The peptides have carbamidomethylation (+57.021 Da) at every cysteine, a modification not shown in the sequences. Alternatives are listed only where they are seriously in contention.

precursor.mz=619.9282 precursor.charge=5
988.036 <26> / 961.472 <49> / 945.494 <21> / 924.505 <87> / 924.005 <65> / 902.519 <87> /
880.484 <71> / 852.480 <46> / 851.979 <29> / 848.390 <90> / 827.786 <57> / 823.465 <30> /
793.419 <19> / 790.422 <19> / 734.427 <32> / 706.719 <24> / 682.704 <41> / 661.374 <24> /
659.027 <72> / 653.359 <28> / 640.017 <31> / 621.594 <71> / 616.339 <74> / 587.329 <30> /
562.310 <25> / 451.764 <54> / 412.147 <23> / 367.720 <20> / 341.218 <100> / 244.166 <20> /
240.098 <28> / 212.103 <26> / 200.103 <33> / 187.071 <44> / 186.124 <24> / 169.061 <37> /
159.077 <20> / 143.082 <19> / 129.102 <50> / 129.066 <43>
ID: EGAGDGKPPGLAAGASGGPARPPPQPAHKQPPK
Est. probability: 90%
Alternative assignments: none found
Molecular formula: C135H215N43O41
Precursor mass error: -0.5 ppm
Stretches of unproven order: E1-G2, A3-K7, P8-A12, P19-R21, P22-Q25, P26-A27, H28-Q30, P32-K33
Ions assigned: 129.066 = int(GA) | 129.102 = y1-18 | 143.082 = int(AA) | 159.077 = a2 | 169.061 = b2-18 | 186.124 = int(GK) | 187.071 = b2 | 200.103 = int(AAG) | 212.103 = int(GGP) | 240.098 = b3-18 | 244.166 = y2 | 341.218 = y3 | 367.720 = y6^2+ | 412.147 = b5-18 | 451.764 = y8^2+ | 562.310 = int(PAHKQ) | 587.329 = y17^3+ | 616.339 = y18^3+ | 640.017 = y19^3+ | 659.027 = y20^3+ | 661.374 = y12^2+ | 682.704 = y21^3+ | 734.427 = y6 | 823.465 = y15^2+ | 827.786 = y26^3+ | 848.390 = b10-18 | 851.979 = y16^2+ | 852.480 = y16^2+ isotope | 880.484 = y17^2+ | 902.519 = y8 | 924.005 = y18^2+ | 924.505 = y18^2+ isotope | 961.472 = b11-18 | 988.036 = y20^2+

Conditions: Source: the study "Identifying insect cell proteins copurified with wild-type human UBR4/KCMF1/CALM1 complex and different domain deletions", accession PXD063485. Sample: Trichoplusia ni. Human UBR4/KCMF1/CALM1 E4 ubiquitin ligase complexes (wild type and deletions of the KCMF1 ZZ-DZB domain, the UBR4 BS2 domain or the UBR4 UBL domain) were purified from insect cells. LC-MS identified insect proteins that copurify with the complexes, looking for proteins lost on domain deletion. Digests with three proteases were used to map the native N-termini of the copurified proteins. Each run is a combined search result covering several complex variants. Experimental condition: strain: High Five cells; material: purified recombinant human UBR4/KCMF1/CALM1 complex with copurified insect proteins; extract: HisTrap affinity and size-exclusion purification. Digestion of the proteins employed trypsin. Which instrument and fragmentation? Orbitrap Exploris 480 and HCD.